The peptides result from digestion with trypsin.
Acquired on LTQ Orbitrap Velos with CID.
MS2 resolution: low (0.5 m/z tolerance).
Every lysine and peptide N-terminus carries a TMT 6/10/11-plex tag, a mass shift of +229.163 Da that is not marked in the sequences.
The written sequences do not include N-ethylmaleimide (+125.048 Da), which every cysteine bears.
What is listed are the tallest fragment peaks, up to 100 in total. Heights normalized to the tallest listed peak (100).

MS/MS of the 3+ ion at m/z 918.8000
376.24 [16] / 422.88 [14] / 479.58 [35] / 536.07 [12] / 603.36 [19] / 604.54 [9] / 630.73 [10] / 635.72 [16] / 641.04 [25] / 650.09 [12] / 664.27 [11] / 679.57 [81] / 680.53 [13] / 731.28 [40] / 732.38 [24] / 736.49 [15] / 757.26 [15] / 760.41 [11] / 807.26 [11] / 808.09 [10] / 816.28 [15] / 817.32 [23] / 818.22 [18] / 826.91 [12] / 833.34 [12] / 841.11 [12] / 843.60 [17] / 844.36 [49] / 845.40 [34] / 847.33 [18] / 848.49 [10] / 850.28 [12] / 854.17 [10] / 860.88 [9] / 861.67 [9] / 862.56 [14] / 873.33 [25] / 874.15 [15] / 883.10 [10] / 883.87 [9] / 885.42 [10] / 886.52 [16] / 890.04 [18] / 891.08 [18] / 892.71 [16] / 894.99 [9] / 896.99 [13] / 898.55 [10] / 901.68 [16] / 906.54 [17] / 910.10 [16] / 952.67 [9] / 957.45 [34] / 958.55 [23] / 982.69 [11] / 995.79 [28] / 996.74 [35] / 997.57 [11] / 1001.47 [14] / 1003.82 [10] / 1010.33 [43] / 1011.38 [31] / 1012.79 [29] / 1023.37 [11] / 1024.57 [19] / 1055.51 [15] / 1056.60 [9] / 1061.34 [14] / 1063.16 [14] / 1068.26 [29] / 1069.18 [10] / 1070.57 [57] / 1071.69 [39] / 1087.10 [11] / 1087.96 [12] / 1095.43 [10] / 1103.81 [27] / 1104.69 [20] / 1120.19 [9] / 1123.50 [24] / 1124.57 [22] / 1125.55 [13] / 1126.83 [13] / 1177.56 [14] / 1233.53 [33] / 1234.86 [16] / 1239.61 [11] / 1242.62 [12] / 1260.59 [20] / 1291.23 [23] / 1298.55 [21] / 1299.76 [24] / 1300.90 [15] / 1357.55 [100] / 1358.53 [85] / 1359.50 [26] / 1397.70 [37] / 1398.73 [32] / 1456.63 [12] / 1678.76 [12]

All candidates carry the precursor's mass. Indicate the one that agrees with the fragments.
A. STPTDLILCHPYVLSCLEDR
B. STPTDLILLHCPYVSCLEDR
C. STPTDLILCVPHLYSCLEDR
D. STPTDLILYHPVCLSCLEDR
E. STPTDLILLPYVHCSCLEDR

Best fit: C
Matched b and y ions by option: 13 for A, 11 for B, 21 for C, 10 for D and 10 for E.

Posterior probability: 0.99
Marked peaks: 630.73 y9++; 679.57 y10++; 731.28 b5; 732.38 b5 isotope; 816.28 b12++; 844.36 b6; 845.40 b6 isotope; 847.33 y6; 848.49 y6 isotope; 957.45 b7; 958.55 b7 isotope; 1010.33 y7; 1011.38 y7 isotope; 1070.57 b8; 1071.69 b8 isotope; 1123.50 y8; 1233.53 b18++; 1260.59 y9; 1298.55 b9; 1357.55 y10; 1358.53 y10 isotope; 1397.70 b10; 1398.73 b10 isotope; 1456.63 y11